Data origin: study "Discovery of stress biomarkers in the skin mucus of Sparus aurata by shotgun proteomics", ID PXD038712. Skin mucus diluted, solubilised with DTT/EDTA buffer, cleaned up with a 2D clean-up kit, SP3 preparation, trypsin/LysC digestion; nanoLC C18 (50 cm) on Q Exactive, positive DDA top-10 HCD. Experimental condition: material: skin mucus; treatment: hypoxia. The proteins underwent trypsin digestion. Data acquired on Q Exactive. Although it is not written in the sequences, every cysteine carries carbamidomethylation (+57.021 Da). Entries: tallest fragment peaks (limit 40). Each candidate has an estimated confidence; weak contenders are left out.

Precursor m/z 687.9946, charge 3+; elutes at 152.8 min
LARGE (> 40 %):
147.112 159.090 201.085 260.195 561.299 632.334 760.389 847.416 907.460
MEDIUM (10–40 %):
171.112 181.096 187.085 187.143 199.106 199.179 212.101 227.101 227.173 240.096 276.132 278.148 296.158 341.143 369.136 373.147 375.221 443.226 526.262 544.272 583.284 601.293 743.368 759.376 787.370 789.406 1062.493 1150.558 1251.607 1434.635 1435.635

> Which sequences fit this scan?
[Gln->pyro-Glu]-QGAEPPTFTGWFQAWDLK
Probability correct: 0.99

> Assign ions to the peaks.
y1 (147.112) | imm W (159.090) | int(PT-CO) (171.112) | int(PT-H2O) (181.096) | int(PT) (199.106) | int(AE) (201.085) | a3 (212.101) | int(EP) (227.101) | b3 (240.096) | y2 (260.195) | int(FQ) (276.132) | int(PPT-H2O) (278.148) | int(PPT) (296.158) | a4 (341.143) | b4 (369.136) | int(AWD) (373.147) | y3 (375.221) | int(PPTF) (443.226) | y4-NH3 (544.272) | y4 (561.299) | int(PPTFTG) (601.293) | y5 (632.334) | y6-NH3 (743.368) | y6 (760.389) | y14^2 (847.416) | y7 (907.460) | y9 (1150.558) | y10 (1251.607)

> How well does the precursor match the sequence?
Theoretical m/z = 687.9950, thus error = -0.6 ppm.

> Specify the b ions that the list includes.
b3 and b4.